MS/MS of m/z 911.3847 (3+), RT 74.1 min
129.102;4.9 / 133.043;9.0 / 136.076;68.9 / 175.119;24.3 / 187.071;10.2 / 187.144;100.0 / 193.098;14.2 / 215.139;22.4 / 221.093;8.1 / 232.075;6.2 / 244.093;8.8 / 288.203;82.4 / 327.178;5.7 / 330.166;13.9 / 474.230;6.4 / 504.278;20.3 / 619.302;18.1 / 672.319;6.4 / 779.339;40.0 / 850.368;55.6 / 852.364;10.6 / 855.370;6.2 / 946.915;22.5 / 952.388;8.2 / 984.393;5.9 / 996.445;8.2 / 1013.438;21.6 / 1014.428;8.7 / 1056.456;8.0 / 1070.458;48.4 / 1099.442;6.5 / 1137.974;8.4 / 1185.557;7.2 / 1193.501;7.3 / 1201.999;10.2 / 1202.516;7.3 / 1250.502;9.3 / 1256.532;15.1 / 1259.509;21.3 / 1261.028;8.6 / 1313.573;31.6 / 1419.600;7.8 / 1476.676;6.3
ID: TLDEYW[Dioxidation]RSTEYGEGYAC[Carbamidomethyl]DTDLR
Confidence in the match: probable, 85%
Runners-up: -
Calculated monoisotopic mass: 2731.1344 Da
Intensity explained: 86%
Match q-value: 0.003
From protein: Uromodulin (UMOD, P07911)
Species: Homo sapiens
Observed mass: 2731.132 Da
Peak identities: 175.119 = y1; 288.203 = y2; 504.278 = y4; 619.302 = y5; 779.339 = y6; 850.368 = y7; 1013.438 = y8; 1070.458 = y9; 1256.532 = y11; 1419.600 = y12; 946.915 = y16 2+; 1201.999 = y19 2+; 1259.509 = y20 2+; 215.139 = b2; 330.166 = b3; 996.445 = b7; 1313.573 = b10; 1250.502 = y20-H2O 2+; 187.144 = a2; 187.071 = int GE; 193.098 = int YG-CO; 221.093 = int YG; 232.075 = int AC[Carbamidomethyl]; 244.093 = int GEG; 474.230 = int RSTE; 133.043 = immonium C(cam); 136.076 = immonium Y

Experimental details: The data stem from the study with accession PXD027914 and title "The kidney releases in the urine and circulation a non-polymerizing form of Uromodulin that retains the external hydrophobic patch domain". This sample is of Homo sapiens origin. Experimental condition: material: urine; method: Orbitrap Exploris 480, FAIMS 3 compensation voltages, 180 min gradient. The enzyme used for digestion was trypsin. Fragmentation type: HCD.